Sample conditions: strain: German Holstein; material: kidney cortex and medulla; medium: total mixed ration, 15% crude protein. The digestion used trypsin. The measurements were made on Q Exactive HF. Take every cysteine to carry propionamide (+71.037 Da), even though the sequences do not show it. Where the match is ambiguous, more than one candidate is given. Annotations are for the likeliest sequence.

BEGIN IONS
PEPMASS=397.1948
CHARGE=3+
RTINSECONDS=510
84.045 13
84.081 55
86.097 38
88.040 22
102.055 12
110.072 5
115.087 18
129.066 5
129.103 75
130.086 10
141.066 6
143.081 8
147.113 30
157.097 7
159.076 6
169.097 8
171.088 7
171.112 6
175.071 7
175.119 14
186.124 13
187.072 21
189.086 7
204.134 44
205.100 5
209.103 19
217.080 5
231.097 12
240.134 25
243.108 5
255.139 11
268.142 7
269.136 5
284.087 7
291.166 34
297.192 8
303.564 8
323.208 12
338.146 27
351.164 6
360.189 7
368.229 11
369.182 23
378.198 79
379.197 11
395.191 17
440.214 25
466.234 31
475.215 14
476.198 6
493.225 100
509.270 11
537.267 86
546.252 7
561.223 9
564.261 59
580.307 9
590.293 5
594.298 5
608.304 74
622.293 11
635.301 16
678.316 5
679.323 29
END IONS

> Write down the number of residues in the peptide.
12 residues.

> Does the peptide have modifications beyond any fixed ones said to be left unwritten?
None to report.

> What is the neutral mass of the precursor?
That works out to 1188.563 Da: (m/z − 1.00728) × 3.

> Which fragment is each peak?
84.045 imm. E-H2O | 84.081 imm. K-NH3 | 88.040 imm. D | 102.055 a1 | 115.087 int(AA-CO) | 129.103 y1-H2O | 130.086 y1-NH3 | 143.081 int(AA) | 147.113 y1 | 159.076 int(AD-CO) | 169.097 int(PA) | 175.071 int(SS) | 186.124 y2-H2O | 187.072 int(AD) | 204.134 y2 | 231.097 a2 | 240.134 int(PAA) | 269.136 b5-H2O++ | 291.166 y3 | 297.192 int(KPA) | 360.189 y4-H2O | 368.229 int(KPAA) | 378.198 y4 | 466.234 b4-H2O | 475.215 y5-H2O | 476.198 y5-NH3 | 493.225 y5 | 537.267 b5-H2O | 546.252 y6-H2O | 564.261 y6 | 608.304 b6-H2O | 635.301 y7

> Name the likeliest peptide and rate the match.
#1 EEKPAAADSSGK - 99%